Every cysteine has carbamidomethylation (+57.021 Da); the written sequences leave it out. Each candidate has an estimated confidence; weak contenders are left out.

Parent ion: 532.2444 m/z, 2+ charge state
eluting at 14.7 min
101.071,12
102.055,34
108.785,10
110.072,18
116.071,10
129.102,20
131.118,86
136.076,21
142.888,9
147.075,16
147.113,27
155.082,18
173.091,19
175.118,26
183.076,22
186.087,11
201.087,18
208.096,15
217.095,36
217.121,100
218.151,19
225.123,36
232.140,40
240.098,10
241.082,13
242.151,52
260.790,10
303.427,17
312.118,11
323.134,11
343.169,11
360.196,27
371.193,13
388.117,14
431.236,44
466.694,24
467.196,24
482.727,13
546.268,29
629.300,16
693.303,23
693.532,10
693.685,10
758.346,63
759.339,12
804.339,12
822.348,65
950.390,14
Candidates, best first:
1. LQEM[Oxidation]DAQGR - 99%
Modifications: oxidation on M4
Molecular formula: C41H70N14O17S
Error: -2.0 ppm
Intensity explained: 48%
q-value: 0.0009
From protein: Epidermal growth factor receptor kinase substrate 8-like protein 3 (Eps8l3, Q91WL0)
Species: Mus musculus
Identified fragments:
imm(Q)	101.071
imm(E)	102.055
y1	175.118
b2-17	225.123
y2	232.140
b2	242.151
y3-17	343.169
y3	360.196
b3	371.193
y4	431.236
y8-18^2	466.694
y8-17^2	467.196
y5	546.268
y6-64	629.300
y6	693.303
y7-64	758.346
y7-18	804.339
y7	822.348
y8	950.390

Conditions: The study's record names Homo sapiens and Mus musculus. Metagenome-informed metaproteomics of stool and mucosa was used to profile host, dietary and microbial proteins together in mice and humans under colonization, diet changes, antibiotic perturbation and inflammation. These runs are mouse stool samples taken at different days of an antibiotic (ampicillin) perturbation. Protease: trypsin. Fragmentation | HCD.